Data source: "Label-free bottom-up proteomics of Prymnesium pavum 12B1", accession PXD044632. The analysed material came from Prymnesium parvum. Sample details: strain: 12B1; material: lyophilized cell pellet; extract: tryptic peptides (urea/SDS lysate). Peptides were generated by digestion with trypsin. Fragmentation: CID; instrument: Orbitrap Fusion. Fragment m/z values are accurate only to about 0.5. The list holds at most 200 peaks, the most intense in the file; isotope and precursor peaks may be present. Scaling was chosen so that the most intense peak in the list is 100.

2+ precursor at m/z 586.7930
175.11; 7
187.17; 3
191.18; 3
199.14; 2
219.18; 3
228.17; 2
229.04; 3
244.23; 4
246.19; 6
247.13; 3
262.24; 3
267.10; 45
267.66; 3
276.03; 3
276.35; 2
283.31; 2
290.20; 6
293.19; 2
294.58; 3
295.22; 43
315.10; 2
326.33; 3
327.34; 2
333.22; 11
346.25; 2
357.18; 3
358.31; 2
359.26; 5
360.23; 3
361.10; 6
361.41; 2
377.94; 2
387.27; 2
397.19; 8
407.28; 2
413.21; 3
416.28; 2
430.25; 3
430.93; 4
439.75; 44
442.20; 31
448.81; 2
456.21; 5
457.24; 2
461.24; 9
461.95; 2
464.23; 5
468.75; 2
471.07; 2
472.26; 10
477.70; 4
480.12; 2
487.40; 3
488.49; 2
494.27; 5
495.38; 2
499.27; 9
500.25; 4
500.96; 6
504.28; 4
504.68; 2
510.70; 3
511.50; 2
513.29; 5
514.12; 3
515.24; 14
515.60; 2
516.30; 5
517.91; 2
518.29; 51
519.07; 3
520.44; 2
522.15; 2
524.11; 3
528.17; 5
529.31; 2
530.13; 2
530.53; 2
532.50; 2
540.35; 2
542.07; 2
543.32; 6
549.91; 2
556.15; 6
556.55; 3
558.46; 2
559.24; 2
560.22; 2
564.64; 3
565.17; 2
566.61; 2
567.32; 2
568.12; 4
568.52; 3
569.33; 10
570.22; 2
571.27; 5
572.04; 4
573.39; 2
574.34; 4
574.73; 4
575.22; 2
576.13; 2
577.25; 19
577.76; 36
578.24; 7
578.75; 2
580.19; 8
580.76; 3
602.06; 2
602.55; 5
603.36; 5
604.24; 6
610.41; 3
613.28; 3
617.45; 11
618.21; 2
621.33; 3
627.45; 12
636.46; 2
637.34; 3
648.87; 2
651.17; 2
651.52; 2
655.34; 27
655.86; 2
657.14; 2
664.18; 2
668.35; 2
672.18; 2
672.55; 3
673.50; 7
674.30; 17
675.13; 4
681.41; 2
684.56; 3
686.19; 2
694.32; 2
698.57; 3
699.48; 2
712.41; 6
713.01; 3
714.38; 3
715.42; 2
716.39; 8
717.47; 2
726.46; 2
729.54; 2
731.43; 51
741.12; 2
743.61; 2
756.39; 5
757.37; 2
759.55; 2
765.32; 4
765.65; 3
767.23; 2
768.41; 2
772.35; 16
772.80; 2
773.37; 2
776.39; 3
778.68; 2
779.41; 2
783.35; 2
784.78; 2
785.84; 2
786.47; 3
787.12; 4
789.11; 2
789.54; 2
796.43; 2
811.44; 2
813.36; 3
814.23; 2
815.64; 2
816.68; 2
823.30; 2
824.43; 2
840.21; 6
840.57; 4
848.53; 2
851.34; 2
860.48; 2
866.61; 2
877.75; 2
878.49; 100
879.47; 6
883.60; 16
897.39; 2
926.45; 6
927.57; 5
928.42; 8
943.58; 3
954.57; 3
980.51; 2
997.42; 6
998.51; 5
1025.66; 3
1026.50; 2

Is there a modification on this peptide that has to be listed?
None to report.

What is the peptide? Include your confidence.
- FFFGGVGQGTR, 99%

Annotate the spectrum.
y1 at 175.11, a2 at 267.10, b2 at 295.22, y3 at 333.22, y9 2+ at 439.75, b3 at 442.20, y4 at 461.24, b4 at 499.27, y5 at 518.29, prec-H2O 2+ at 577.76, y6 at 617.45, a6 at 627.45, b6-H2O at 637.34, b6 at 655.34, y7 at 674.30, y7 13C at 675.13, b7-H2O at 694.32, b7 at 712.41, y8 at 731.43, y9 at 878.49

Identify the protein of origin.
3-hydroxyisobutyrate dehydrogenase (AB1Y20_001910, A0AB34J7C1), residues 163 to 173.

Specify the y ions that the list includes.
y1, y3, y4, y5, y6, y7, y8 and y9.

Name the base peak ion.
m/z 878.49 is assigned as y9, that is, the last 9 residues (FGGVGQGTR), charge 1+.

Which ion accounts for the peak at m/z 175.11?
The identity of the m/z 175.11 peak is y1: the last residue (R), charge 1+.